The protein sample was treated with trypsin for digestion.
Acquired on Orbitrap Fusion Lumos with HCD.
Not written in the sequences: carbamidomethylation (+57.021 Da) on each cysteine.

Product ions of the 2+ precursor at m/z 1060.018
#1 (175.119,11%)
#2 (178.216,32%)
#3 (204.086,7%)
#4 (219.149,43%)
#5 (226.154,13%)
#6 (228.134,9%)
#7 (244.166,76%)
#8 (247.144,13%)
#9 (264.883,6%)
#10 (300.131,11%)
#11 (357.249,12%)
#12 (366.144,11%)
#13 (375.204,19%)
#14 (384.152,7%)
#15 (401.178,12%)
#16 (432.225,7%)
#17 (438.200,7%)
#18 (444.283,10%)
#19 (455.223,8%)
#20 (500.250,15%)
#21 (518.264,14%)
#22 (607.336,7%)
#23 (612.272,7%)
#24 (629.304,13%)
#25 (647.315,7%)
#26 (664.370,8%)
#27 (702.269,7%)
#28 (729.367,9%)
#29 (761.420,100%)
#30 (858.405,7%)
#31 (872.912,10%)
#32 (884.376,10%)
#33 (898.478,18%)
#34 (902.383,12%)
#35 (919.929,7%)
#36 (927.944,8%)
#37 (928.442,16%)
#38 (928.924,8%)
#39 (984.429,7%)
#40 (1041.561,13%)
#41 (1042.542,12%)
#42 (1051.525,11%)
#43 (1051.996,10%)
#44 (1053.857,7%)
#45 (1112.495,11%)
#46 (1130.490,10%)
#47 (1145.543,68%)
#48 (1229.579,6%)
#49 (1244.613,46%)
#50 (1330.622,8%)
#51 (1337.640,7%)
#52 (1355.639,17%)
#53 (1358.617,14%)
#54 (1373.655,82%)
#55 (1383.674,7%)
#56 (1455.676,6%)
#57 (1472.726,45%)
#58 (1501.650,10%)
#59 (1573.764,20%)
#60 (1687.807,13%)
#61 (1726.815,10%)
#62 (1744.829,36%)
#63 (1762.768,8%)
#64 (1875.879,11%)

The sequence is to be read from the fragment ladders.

A precursor at m/z 1060.018 with charge 2+ means a neutral mass of 2118.021 Da.

Stepping through the y ions from the C-terminus, beginning from water plus a proton (19.018):
y2 244.166: +225.148 = tentatively K + P, order unknown
y3 357.249: +113.083 = L/I
y4 444.283: +87.034 = S
y5 607.336: +163.053 = Y
y6 664.370: +57.034 = G
y7 761.420: +97.050 = P
y8 898.478: +137.058 = H
y10 1145.543: +247.065 = tentatively C(+57.02) + S, order unknown
y11 1244.613: +99.070 = V
y12 1373.655: +129.042 = E
y13 1472.726: +99.071 = V
y14 1573.764: +101.038 = T
y15 1687.807: +114.043 = N
y16 1744.829: +57.022 = G
Mass difference, last y ion to MH+: 374.20 = a gap, left open

Here is the b series, read from the N-terminus and starting from a proton (1.007):
b2 247.144: +246.137 = tentatively F + V, order unknown
b3 375.204: +128.060 = Q
b4 432.225: +57.021 = G
b6 647.315: +215.090 = tentatively N + T, or Q + S, order unknown
b ion 1358.617: +711.302 = a gap, left open
b ion 1455.676: +97.059 = P
b ion 1875.879: +420.203 = a gap, left open
Final b -> MH+ less water: 225.14 = tentatively K + P, order unknown

These steps get as far as (246.137 Da)QGNTVEV(247.065 Da)HPGYSL(225.148 Da), leaving the gaps open. Any L could be I.

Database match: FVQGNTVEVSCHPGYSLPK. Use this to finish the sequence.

Gap 246.137 -> FV (246.137)
Gap 247.065 -> SC[+57.0215] (247.063)
Gap 225.148 -> PK (225.148)
Peptide mass: 2118.020 Da (calculated).

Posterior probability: 0.99
Ions assigned:
- y7, 761.42
- y12, 1373.66
- y2, 244.17
- y10, 1145.54
- y11, 1244.61
- y13, 1472.73
- a2, 219.15
- y16, 1744.83
- y14, 1573.76
- b3, 375.20
- y8, 898.48
- y12-H2O, 1355.64
- y17-NH3++, 928.44
- int. PGYSL, 518.26
- b12, 1358.62
- y15, 1687.81
- b6-H2O, 629.30
- b2, 247.14
- y2-H2O, 226.15
- y3, 357.25
- int. QGNT, 401.18
- b17, 1875.88
- int. QGN, 300.13
- y16++, 872.91
- y16-H2O, 1726.82
- y4, 444.28
- b7-NH3, 729.37
- int. VQ, 228.13
- a12, 1330.62
- y6, 664.37
- y17-H2O++, 927.94
- b16, 1762.77
- b6, 647.32
- b8-NH3, 858.41
- y5, 607.34
- b4, 432.23
- b13, 1455.68